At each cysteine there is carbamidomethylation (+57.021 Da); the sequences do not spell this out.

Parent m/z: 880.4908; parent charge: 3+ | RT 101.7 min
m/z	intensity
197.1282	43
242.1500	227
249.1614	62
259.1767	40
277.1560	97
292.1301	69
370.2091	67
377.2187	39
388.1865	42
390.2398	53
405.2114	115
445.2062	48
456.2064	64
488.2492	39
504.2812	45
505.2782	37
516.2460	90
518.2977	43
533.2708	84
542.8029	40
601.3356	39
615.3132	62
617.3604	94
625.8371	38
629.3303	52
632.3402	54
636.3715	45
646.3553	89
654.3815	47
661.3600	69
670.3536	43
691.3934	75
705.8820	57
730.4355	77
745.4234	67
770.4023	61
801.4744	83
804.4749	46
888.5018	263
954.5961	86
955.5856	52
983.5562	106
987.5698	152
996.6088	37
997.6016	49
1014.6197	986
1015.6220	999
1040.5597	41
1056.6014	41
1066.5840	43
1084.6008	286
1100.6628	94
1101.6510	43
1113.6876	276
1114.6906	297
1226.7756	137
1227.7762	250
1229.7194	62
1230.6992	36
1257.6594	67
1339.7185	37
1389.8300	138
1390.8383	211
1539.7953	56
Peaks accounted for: y6 at 730.4355 | y7 +A at 801.4744 | y8 +S at 888.5018 | y9 +V at 987.5698 | y10 +L at 1100.6628 | b9 at 983.5562 | b10 +T at 1084.6008 | b10 2+ at 542.8029 | b13 +PSA at 1339.7185 | b13 2+ at 670.3536 | b14 2+ +A at 705.8820 | b15 +E at 1539.7953 | b15 2+ at 770.4023 | b10-H2O at 1066.5840 | b12-H2O 2+ at 625.8371 | b13-H2O 2+ at 661.3600 | a10 at 1056.6014 | int PSAAE at 456.2064
First choice: LLVRPTSSETPSAAELVSAIEELVK (prob. 90%)
Chemical formula: C116H199N29O40
Mass error: +2.9 ppm
Cleavages seen: 9 of 24
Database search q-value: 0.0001
Protein match: Triple functional domain protein (TRIO, O75962)
Species: Homo sapiens
Precursor neutral mass: 2638.451 Da
Order not shown by the fragments: L1-E9, P11-A13, I20-K25

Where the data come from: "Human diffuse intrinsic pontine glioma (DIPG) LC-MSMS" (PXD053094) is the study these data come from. The analysed material came from Homo sapiens. The sample: material: anti-Flag immunoprecipitate from whole-cell lysate; extract: Flag affinity pull-down, SDS-PAGE gel bands. Digestion: trypsin. Instrument and fragmentation method: Q Exactive HF, HCD.